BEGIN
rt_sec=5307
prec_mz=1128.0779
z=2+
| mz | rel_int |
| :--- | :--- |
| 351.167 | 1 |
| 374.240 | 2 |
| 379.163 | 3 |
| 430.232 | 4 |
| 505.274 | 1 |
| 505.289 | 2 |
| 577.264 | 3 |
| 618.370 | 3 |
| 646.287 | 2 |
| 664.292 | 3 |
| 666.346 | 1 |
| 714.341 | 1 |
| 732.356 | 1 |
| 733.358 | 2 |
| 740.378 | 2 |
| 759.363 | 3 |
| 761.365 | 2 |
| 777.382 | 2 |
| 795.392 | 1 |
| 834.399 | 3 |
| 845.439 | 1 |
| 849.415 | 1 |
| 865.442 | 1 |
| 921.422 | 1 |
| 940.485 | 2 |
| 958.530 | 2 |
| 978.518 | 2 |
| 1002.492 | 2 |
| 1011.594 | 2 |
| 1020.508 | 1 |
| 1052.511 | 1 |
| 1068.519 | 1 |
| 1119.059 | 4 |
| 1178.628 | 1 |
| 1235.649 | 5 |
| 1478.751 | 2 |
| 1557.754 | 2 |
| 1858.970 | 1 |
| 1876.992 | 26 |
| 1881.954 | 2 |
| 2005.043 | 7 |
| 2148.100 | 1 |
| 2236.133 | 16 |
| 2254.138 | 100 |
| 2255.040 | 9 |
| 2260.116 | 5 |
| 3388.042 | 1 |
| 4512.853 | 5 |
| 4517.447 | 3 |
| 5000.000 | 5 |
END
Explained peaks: 374.24 is y(3), 505.27 is y(4), 618.37 is y(5), 978.52 is y(8), 1178.63 is b(12), 1235.65 is y(11), 1478.75 is y(14), 1858.97 is y(18)-H2O, 1876.99 is y(18), 1881.95 is b(18), 2005.04 is y(19)
Peptide matches: {"SYKPTSLGSVGTVC(+57.02)SLIMNLK": 0.90}
Chemical formula: C98H167N25O31S2
Calculated monoisotopic mass: 2254.1701 Da
Precursor error: -12.8 ppm
Share of listed intensity explained: 21%
Bonds covered: 9 of 20
Neutral mass: 2254.141 Da
Residues whose order the peaks leave open: S1-Y2, P4-L7, G8-V10, G11-T12, C14-L16, N19-K21

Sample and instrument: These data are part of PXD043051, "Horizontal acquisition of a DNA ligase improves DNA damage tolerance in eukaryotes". Organism(s): Adineta vaga. Sample conditions: material: whole animal soluble protein extract. The protease here was trypsin. The mass spectrometer was timsTOF Pro.